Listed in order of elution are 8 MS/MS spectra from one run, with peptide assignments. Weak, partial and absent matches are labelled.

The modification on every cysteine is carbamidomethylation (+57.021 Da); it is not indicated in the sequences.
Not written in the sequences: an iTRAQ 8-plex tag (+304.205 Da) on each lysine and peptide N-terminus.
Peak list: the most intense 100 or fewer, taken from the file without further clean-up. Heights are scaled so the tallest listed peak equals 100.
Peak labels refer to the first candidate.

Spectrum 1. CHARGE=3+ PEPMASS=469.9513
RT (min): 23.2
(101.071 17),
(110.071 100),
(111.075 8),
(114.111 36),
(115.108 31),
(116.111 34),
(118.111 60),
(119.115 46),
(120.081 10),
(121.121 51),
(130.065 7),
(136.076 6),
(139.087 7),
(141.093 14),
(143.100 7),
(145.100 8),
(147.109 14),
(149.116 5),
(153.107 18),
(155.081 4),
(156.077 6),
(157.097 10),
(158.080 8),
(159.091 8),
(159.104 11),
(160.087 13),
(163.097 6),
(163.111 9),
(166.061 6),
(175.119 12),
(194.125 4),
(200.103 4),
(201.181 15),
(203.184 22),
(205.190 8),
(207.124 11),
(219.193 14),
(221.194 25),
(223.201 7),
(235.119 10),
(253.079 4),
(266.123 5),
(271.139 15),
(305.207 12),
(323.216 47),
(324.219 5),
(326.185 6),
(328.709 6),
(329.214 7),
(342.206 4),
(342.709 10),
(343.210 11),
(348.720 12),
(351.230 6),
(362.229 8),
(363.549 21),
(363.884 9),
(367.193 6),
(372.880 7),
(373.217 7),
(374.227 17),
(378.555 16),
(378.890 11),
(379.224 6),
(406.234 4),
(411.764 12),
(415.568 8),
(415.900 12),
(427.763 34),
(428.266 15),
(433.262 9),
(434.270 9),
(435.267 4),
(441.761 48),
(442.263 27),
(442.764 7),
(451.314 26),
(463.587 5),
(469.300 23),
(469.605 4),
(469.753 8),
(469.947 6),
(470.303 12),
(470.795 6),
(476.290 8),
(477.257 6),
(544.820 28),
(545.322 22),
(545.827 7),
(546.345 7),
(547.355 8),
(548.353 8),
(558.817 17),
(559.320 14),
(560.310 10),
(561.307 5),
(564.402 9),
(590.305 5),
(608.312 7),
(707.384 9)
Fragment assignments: y1 +K 451.314, y2 +L 564.402, y3^2 +H 351.230, b3 +SES 608.312, b4 +V 707.384, b3-18 590.305, precursor^3 469.947, imm H 110.071, tag reporter 114.111, tag reporter 115.108, tag reporter 116.111, tag reporter 118.111, tag reporter 119.115, tag reporter 121.121, imm H 13C 111.075
Likeliest peptide: SESVHLK
Match probability: 0.50
Alternative assignments: anything else [0.50]
Measured neutral mass: 1406.832 Da

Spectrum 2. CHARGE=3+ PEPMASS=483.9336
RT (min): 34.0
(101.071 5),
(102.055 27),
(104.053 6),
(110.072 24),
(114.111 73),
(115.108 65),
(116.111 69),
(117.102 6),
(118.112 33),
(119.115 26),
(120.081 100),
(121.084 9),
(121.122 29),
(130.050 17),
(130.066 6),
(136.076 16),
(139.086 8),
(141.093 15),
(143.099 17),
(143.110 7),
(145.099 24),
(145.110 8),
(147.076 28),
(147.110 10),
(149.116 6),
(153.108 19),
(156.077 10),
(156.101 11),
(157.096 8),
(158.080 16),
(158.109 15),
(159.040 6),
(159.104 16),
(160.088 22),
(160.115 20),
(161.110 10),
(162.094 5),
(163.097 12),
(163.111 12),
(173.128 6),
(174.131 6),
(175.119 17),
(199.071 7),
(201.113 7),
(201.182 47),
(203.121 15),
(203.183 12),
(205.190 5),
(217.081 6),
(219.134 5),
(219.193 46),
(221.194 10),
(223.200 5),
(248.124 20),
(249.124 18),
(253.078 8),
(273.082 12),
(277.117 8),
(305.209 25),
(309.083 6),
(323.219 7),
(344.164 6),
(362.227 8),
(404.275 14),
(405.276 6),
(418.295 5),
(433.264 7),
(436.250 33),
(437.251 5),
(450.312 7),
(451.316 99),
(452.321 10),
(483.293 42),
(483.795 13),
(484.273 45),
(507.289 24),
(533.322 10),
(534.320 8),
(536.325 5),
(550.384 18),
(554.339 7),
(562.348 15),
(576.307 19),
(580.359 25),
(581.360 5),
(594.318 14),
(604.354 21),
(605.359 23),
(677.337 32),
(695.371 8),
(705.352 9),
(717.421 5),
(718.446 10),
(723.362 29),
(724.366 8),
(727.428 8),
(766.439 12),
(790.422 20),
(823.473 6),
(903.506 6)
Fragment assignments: y1 +K 451.316, y2 +E 580.359, y3 +F 727.428, b1 +M 436.250, b2 +A 507.289, b3 +S 594.318, b4 +E 723.362, y2-18 562.348, b3-18 576.307, b4-18 705.352, a4 695.371, imm E 102.055, imm M 104.053, tag ion 305.209, tag reporter 114.111, tag reporter 115.108, tag reporter 116.111, tag reporter 117.102, tag reporter 118.112, tag reporter 119.115, tag reporter 121.122, b1 13C 437.251, y1 13C 452.321, y2 13C 581.360, b4 13C 724.366
Likeliest peptide: MASEFEK
Match probability: 0.85
Alternative assignments: anything else [0.15]
Molecular formula: C50[13C]14H104N14[15N]2O19S; Measured neutral mass: 1448.779 Da; Order taken from the database: none

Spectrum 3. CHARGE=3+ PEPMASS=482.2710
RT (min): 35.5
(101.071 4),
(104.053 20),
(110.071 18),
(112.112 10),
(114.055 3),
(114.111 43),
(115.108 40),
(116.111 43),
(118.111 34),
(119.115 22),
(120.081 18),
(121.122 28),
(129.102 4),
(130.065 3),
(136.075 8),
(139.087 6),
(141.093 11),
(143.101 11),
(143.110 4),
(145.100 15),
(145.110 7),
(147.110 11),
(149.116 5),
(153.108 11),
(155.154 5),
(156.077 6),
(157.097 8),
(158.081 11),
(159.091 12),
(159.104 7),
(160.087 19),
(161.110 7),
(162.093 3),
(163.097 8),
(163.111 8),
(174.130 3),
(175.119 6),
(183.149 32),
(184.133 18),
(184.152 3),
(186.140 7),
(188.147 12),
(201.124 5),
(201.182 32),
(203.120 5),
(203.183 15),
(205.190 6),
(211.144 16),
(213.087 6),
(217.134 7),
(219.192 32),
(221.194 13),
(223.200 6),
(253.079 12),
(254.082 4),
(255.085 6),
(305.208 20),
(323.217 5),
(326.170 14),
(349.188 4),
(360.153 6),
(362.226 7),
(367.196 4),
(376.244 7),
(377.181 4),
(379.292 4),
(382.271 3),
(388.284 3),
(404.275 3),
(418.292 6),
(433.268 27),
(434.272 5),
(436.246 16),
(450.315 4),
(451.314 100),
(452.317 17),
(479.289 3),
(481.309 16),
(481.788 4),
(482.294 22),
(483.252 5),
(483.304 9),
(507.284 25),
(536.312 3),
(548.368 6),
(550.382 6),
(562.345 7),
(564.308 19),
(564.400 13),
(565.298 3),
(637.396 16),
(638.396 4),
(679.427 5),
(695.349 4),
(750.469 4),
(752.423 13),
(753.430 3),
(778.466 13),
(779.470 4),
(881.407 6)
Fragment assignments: y1 +K 451.314, y2 +L 564.400, y3 +D 679.427, y4 +A 750.469, b1 +Q 433.268, b2 +M 564.308, b3 +M 695.349, b5 +AD 881.407, a2 536.312, imm Q 101.071, imm M 104.053, tag ion 305.208, tag reporter 114.111, tag reporter 115.108, tag reporter 116.111, tag reporter 118.111, tag reporter 119.115, tag reporter 121.122, b1 13C 434.272, y1 13C 452.317
Likeliest peptide: QMMADLK
Match probability: 0.80
Alternative assignments: anything else [0.20]
Measured neutral mass: 1443.791 Da

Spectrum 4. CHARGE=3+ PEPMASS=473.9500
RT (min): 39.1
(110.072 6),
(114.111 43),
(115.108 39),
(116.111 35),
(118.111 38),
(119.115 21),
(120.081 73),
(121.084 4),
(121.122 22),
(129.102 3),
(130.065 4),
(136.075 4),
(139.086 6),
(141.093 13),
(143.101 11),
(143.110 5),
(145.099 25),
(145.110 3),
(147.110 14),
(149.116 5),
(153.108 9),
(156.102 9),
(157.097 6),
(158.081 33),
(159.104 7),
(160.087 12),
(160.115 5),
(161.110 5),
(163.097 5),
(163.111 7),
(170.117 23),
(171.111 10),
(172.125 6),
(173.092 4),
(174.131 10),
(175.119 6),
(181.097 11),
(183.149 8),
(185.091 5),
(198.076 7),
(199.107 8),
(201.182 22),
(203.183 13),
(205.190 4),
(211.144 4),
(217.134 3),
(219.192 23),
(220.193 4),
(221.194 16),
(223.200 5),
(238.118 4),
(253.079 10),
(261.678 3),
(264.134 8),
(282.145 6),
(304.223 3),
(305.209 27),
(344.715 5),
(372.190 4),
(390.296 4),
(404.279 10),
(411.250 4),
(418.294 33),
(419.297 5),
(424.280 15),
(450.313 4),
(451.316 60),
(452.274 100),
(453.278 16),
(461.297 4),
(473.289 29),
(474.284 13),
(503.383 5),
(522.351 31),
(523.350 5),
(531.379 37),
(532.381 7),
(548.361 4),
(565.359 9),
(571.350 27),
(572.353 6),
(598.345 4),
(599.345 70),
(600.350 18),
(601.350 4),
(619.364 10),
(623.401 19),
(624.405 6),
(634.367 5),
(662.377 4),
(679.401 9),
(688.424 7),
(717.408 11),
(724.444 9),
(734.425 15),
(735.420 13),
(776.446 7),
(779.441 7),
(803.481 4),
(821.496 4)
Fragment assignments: y1 +K 451.316, y2 +A 522.351, y2^2 261.678, y3 +T 623.401, y4 +T 724.444, y5 +P 821.496, y5^2 411.250, b1 +F 452.274, b2 +F 599.345, y5-18 803.481, b4-18 779.441, a1 424.280, a2 571.350, tag ion 305.209, tag reporter 114.111, tag reporter 115.108, tag reporter 116.111, tag reporter 118.111, tag reporter 119.115, tag reporter 121.122, b1 13C 453.278, y2 13C 523.350, a2 13C 572.353, b2 13C 600.350, b2 13C2 601.350, y3 13C 624.405
Likeliest peptide: FFPTTAK
Match probability: 0.90
Molecular formula: C54[13C]14H106N14[15N]2O16; Measured neutral mass: 1418.828 Da; Order taken from the database: none

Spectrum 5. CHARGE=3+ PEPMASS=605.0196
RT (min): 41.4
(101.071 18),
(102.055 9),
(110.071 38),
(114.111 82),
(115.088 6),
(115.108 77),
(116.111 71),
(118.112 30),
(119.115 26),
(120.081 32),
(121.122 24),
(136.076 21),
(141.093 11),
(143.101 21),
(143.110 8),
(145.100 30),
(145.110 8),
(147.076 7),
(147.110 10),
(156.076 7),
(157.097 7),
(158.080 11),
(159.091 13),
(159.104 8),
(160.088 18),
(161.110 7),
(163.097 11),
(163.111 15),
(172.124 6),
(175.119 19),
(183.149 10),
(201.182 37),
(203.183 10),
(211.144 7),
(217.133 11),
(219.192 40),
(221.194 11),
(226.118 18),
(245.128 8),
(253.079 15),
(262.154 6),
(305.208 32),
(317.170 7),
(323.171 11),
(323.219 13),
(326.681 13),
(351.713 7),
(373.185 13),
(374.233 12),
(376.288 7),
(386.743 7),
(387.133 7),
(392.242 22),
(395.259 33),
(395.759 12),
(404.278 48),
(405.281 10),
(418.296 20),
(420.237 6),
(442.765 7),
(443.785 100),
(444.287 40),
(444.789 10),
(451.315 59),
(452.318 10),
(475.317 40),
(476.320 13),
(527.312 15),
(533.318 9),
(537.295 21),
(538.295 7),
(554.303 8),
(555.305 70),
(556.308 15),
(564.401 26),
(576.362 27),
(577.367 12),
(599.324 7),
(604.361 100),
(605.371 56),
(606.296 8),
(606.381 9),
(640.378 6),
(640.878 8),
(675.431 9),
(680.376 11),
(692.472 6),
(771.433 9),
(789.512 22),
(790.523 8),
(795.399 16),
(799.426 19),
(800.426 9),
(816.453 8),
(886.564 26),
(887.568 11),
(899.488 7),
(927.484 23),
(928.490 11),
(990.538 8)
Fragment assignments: y1 +K 451.315, y2 +I 564.401, y4 +PQ 789.512, y4^2 395.259, y5 +P 886.564, y5^2 443.785, b1 +S 392.242, b2 +Y 555.305, b4 +PF 799.426, b5 +Q 927.484, y3-17 675.431, y4-17^2 386.743, b2-18 537.295, a2 527.312, a4 771.433, a5 899.488, int QPP 323.171, int PFQ 373.185, imm Q 101.071, imm Y 136.076, tag reporter 114.111, tag reporter 115.108, tag reporter 116.111, tag reporter 118.112, tag reporter 119.115, tag reporter 121.122, y4^2 13C 395.759, y5^2 13C 444.287, y5^2 13C2 444.789, y1 13C 452.318, b2-18 13C 538.295, b2 13C 556.308, b4 13C 800.426, y5 13C 887.568, b5 13C 928.490
Likeliest peptide: SYPFQPPQIK
Match probability: 0.99
Molecular formula: C72[13C]14H133N19[15N]2O21; Measured neutral mass: 1812.037 Da; Order taken from the database: P3-F4, P7-Q8

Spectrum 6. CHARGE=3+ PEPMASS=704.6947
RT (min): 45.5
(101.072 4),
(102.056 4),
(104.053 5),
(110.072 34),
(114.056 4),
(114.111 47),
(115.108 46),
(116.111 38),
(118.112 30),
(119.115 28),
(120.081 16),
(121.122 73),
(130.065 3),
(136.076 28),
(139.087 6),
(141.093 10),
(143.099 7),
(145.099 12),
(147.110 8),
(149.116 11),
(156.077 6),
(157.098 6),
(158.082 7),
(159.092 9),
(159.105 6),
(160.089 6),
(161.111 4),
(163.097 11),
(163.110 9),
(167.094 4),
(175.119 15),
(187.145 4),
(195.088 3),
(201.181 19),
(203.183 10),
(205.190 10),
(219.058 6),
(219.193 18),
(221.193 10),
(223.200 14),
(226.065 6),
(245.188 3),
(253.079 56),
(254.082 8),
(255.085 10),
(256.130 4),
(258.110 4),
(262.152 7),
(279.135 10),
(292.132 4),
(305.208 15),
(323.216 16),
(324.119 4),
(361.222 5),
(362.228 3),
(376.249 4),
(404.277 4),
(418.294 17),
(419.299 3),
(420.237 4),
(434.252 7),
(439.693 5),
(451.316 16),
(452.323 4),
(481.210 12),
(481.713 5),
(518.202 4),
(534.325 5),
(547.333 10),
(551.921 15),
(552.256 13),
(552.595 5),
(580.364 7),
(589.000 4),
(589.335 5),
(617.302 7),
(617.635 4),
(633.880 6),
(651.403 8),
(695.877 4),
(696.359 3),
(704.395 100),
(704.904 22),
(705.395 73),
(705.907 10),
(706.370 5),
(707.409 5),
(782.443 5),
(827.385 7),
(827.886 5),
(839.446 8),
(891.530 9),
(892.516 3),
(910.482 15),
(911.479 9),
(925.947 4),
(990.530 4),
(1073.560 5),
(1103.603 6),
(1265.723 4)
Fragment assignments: y1 +K 451.316, y2 +E 580.364, y3 +A 651.403, y4 +M 782.443, b1 +L 418.294, b2 +E 547.333, b4 +YE 839.446, b5 +A 910.482, b6 +Y 1073.560, imm Q 101.072, imm E 102.056, imm M 104.053, imm Y 136.076, tag reporter 114.111, tag reporter 115.108, tag reporter 116.111, tag reporter 118.112, tag reporter 119.115, tag reporter 121.122, b1 13C 419.299, y1 13C 452.323, b5 13C 911.479
Likeliest peptide: LEYEAYQEMAEK
Match probability: 0.98
Molecular formula: C80[13C]14H146N20[15N]2O30S; Measured neutral mass: 2111.062 Da; Order taken from the database: Y3-E4, Q7-E8

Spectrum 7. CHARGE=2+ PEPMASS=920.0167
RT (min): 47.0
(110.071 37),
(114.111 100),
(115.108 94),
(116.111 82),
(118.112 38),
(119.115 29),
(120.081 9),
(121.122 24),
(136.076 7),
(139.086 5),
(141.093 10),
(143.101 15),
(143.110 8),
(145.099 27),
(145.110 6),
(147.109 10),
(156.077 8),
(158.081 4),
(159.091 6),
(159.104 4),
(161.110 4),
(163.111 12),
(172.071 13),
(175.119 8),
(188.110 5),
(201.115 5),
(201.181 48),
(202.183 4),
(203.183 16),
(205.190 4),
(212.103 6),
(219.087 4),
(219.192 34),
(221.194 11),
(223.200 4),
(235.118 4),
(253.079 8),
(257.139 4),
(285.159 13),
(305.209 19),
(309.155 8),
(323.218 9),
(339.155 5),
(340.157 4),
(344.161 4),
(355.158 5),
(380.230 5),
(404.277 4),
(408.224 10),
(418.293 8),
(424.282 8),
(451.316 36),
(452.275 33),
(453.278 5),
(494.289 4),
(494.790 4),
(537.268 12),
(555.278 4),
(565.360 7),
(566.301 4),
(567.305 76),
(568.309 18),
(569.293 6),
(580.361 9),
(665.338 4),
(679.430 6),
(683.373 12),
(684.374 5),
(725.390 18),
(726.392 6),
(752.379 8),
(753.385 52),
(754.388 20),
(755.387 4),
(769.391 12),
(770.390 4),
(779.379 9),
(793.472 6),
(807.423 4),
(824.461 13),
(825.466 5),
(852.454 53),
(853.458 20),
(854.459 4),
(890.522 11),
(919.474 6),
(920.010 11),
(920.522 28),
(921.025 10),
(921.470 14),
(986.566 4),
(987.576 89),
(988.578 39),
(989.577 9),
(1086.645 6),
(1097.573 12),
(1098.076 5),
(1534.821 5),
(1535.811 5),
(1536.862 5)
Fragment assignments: y1 +K 451.316, y2 +E 580.361, y3 +V 679.430, y4 +N 793.472, y5 +P 890.522, y6 +P 987.576, y6^2 494.289, y7 +V 1086.645, b1 +F 452.275, b2 +D 567.305, b3 +W 753.385, b4 +V 852.454, a1 424.282, a3 725.390, a4 824.461, precursor^2 920.010, int PN 212.103, int PPN 309.155, int VPPN 408.224, int PPNVE 537.268, imm W 159.091, tag reporter 114.111, tag reporter 115.108, tag reporter 116.111, tag reporter 118.112, tag reporter 119.115, tag reporter 121.122, b1 13C 453.278, y6^2 13C 494.790, b2 13C 568.309, a3 13C 726.392, b3 13C 754.388, b3 13C2 755.387, a4 13C 825.466, b4 13C 853.458, b4 13C2 854.459, y6 13C 988.578, y6 13C2 989.577
Likeliest peptide: FDWVPPNVEK
Match probability: 0.99
Molecular formula: C73[13C]14H131N19[15N]2O22; Measured neutral mass: 1838.019 Da; Order taken from the database: none

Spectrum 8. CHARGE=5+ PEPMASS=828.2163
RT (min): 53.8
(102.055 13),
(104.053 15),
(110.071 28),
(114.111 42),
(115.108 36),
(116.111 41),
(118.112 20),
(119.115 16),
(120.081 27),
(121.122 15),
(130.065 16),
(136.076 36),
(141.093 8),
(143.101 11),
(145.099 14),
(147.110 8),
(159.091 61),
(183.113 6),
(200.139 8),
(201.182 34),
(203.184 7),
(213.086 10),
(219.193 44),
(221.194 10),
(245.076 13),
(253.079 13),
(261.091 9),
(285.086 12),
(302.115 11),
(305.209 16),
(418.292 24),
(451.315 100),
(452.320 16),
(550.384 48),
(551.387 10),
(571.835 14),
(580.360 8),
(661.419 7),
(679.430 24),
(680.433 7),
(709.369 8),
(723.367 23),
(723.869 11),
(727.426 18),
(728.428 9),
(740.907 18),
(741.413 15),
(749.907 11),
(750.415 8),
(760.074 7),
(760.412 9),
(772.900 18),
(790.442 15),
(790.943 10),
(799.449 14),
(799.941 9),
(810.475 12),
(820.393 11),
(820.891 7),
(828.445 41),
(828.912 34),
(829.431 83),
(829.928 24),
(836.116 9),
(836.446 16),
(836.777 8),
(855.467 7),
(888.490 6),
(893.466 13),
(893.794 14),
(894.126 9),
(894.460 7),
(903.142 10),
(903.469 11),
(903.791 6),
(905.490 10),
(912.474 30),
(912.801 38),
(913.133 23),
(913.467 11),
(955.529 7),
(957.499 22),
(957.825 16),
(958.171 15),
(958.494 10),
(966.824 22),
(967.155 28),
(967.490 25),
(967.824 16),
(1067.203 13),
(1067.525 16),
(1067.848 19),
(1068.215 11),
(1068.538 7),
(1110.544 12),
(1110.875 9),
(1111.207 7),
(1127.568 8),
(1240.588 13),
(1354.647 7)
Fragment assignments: y1 +K 451.315, y2 +V 550.384, y3 +E 679.430, y4 +M 810.475, b4^2 571.835, b9^2 888.490, b13^3 760.074, b15^3 +LD 836.116, y3-18 661.419, imm E 102.055, imm M 104.053, imm H 110.071, imm Y 136.076, imm W 159.091, tag ion 305.209, tag reporter 114.111, tag reporter 115.108, tag reporter 116.111, tag reporter 118.112, tag reporter 119.115, tag reporter 121.122, y1 13C 452.320, y2 13C 551.387, y3 13C 680.433, b13^3 13C 760.412, b15^3 13C 836.446, b15^3 13C2 836.777
Likeliest peptide: EEFKPEIFFHLHDLDGNGYWDEMEVK
Match probability: 0.98
Molecular formula: C170[13C]21H278N43[15N]3O54S; Measured neutral mass: 4136.045 Da; Order taken from the database: E1-K4, P5-F9, H10-D13, L14-D15, G16-E22

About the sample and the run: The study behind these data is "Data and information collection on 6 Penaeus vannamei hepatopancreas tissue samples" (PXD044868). Derived from Penaeus vannamei. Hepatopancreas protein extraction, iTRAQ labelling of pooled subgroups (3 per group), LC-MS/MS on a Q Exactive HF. Proteins were proteolysed with trypsin. The mass spectrometer was Q Exactive HF.